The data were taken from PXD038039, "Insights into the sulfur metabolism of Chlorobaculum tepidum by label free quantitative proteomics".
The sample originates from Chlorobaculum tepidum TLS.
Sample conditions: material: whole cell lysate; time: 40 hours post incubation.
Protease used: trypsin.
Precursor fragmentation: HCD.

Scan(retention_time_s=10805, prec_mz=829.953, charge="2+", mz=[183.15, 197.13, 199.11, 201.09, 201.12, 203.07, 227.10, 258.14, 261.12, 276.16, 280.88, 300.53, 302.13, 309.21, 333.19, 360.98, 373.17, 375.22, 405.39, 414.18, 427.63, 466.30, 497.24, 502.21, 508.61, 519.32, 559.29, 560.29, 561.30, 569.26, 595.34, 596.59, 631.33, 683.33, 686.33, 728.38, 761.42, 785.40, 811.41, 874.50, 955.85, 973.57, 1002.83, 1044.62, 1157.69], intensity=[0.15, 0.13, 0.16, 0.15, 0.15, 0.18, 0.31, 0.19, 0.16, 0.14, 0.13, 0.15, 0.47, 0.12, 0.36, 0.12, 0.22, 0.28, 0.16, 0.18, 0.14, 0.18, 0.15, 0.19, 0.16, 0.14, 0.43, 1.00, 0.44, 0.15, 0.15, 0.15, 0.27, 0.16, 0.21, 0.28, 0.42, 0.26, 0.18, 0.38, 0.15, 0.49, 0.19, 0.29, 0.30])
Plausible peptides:
- SDVAELAVLSLWVEK, 99%
Modifications: none
Formula: C76H123N17O24
Theoretical neutral mass: 1657.8927 Da
Matched intensity: 44%
Cleavages seen: 11 of 14
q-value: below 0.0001
Observed mass: 1657.891 Da
Peak assignments: 201.09 [AE internal], 201.12 [LS internal], 203.07 [b2+], 258.14 [y2-H2O+], 276.16 [y2+], 302.13 [b3+], 373.17 [b4+], 375.22 [y3+], 502.21 [b5+], 561.30 [y4+], 686.33 [b7+], 761.42 [y6+], 785.40 [b8+], 874.50 [y7+], 973.57 [y8+], 1044.62 [y9+], 1157.69 [y10+]